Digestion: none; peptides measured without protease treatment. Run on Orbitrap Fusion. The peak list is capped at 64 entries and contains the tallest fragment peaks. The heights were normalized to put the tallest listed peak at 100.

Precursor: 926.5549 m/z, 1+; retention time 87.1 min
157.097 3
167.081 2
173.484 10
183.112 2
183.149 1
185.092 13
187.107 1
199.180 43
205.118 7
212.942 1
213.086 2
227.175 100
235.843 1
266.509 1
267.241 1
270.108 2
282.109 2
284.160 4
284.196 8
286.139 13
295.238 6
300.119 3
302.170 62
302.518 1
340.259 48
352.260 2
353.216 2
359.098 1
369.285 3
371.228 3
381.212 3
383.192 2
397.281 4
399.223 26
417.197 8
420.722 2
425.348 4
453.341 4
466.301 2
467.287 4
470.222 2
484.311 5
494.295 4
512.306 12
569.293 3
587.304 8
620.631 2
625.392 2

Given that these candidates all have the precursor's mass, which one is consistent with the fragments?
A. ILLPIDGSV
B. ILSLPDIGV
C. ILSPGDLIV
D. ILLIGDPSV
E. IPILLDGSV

Option: D; peptide: ILLIGDPSV.

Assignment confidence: almost certain
Fragment annotation:
y2: 205.118
y3: 302.170
y4: 417.197
y6: 587.304
b2: 227.175
b3: 340.259
b4: 453.341
b6: 625.392
y2-H2O: 187.107
y3-H2O: 284.160
y6-H2O: 569.293
a2: 199.180
a4: 425.348
int(PS-CO): 157.097
int(PS-H2O): 167.081
int(PS): 185.092
int(DP): 213.086
int(GDP): 270.108
int(DPS-H2O): 282.109
int(LIG): 284.196
int(IGD): 286.139
int(DPS): 300.119
int(IGDP): 383.192
int(LLIG): 397.281
int(LIGD): 399.223